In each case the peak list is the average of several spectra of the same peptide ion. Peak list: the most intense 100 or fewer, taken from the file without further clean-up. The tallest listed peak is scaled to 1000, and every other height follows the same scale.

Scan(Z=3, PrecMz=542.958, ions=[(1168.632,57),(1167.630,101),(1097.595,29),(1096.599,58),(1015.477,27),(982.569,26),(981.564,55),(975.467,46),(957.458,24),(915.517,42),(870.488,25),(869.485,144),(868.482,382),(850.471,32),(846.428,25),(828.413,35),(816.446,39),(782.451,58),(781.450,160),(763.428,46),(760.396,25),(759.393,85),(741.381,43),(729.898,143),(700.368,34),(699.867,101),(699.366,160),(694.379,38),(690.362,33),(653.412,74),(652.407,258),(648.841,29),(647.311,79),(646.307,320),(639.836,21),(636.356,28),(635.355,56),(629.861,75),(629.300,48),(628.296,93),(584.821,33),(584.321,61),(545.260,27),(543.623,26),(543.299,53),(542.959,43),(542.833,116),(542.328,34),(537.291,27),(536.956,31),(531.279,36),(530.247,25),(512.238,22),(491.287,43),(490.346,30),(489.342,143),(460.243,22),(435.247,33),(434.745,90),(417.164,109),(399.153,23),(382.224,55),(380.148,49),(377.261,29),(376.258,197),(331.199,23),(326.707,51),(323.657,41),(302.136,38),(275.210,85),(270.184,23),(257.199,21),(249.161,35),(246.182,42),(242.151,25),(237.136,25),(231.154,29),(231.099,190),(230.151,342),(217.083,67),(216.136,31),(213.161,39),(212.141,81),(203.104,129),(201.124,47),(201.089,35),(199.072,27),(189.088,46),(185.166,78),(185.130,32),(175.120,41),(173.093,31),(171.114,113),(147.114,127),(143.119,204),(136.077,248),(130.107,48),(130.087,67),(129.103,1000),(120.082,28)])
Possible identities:
  TKTEADISEYITKK (prob. 99%)
Mods: none; Theoretical neutral mass: 1625.8512 Da; Intensity explained: 81%; Order taken from the database: T1-K2
Fragment ions:
m/z 147.114: y_1
m/z 275.210: y_2
m/z 376.258: y_3
m/z 489.342: y_4
m/z 652.407: y_5
m/z 326.707: y_5^2
m/z 781.450: y_6
m/z 868.482: y_7
m/z 434.745: y_7^2
m/z 981.564: y_8
m/z 491.287: y_8^2
m/z 1096.599: y_9
m/z 1167.630: y_10
m/z 584.321: y_10^2
m/z 648.841: y_11^2
m/z 699.366: y_12^2
m/z 230.151: b_2
m/z 331.199: b_3
m/z 460.243: b_4
m/z 531.279: b_5
m/z 646.307: b_6
m/z 323.657: b_6^2
m/z 759.393: b_7
m/z 846.428: b_8
m/z 975.467: b_9
m/z 129.103: y_1-H2O
m/z 130.087: y_1-NH3
m/z 257.199: y_2-H2O
m/z 382.224: y_6-H2O^2
m/z 850.471: y_7-H2O
m/z 639.836: y_11-H2O^2
m/z 690.362: y_12-H2O^2
m/z 212.141: b_2-H2O
m/z 628.296: b_6-H2O
m/z 741.381: b_7-H2O
m/z 828.413: b_8-H2O
m/z 957.458: b_9-H2O
m/z 536.956: precursor-H2O^3
m/z 542.959: precursor^3
m/z 173.093: EA-CO internal
m/z 189.088: SE-CO internal
m/z 199.072: SE-H2O internal
m/z 201.089: EA internal
m/z 201.124: IS internal
m/z 203.104: TE-CO internal
m/z 217.083: SE internal
m/z 231.099: TE internal
m/z 302.136: TEA internal
m/z 380.148: SEY internal
m/z 417.164: TEAD internal
m/z 136.077: imm Y
m/z 130.107: y_1-H2O iso1
m/z 231.154: b_2 iso1
m/z 377.261: y_3 iso1
m/z 435.247: y_7^2 iso1
m/z 490.346: y_4 iso1
m/z 537.291: precursor-H2O^3 iso1
m/z 543.299: precursor^3 iso1
m/z 584.821: y_10^2 iso1
m/z 629.300: b_6-H2O iso1
m/z 647.311: b_6 iso1
m/z 653.412: y_5 iso1
m/z 699.867: y_12^2 iso1
m/z 700.368: y_12^2 iso2
m/z 760.396: b_7 iso1
m/z 782.451: y_6 iso1
m/z 869.485: y_7 iso1
m/z 870.488: y_7 iso2
m/z 982.569: y_8 iso1
m/z 1097.595: y_9 iso1
m/z 1168.632: y_10 iso1

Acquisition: Sample source (organism): Escherichia coli. Fragmentation technique: HCD.